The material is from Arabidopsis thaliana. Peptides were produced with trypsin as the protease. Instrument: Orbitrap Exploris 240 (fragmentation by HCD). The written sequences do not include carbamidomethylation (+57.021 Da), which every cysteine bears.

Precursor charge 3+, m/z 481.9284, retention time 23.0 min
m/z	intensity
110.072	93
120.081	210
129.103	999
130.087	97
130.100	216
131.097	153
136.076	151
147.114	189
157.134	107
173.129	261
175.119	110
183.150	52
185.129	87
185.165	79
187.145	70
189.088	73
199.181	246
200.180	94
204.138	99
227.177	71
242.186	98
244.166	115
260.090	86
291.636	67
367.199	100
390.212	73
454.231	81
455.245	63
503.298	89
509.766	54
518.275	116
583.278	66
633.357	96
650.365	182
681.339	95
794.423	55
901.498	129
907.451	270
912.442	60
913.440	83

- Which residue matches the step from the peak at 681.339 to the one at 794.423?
  The observed gap, 113.084, agrees with the residue mass of leucine or isoleucine (L/I), 113.084.

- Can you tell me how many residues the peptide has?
  It contains 13 residues.

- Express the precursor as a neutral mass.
  That works out to 1442.763 Da: (m/z − 1.00728) × 3.

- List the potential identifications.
  KGSHGDVIFLTNR (prob. 0.99)

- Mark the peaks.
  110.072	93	Imm-H
120.081	210	Imm-F
129.103	999	none
130.087	97	none
130.100	216	none
131.097	153	none
136.076	151	none
147.114	189	none
157.134	107	none
173.129	261	none
175.119	110	y1
183.150	52	none
185.129	87	none
185.165	79	none
187.145	70	none
189.088	73	none
199.181	246	none
200.180	94	none
204.138	99	none
227.177	71	none
242.186	98	none
244.166	115	none
260.090	86	none
291.636	67	b6++
367.199	100	none
390.212	73	y3
454.231	81	none
455.245	63	none
503.298	89	y4
509.766	54	none
518.275	116	none
583.278	66	none
633.357	96	none
650.365	182	y5
681.339	95	b7
794.423	55	b8
901.498	129	none
907.451	270	none
912.442	60	none
913.440	83	none

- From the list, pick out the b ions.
  b6, b7 and b8.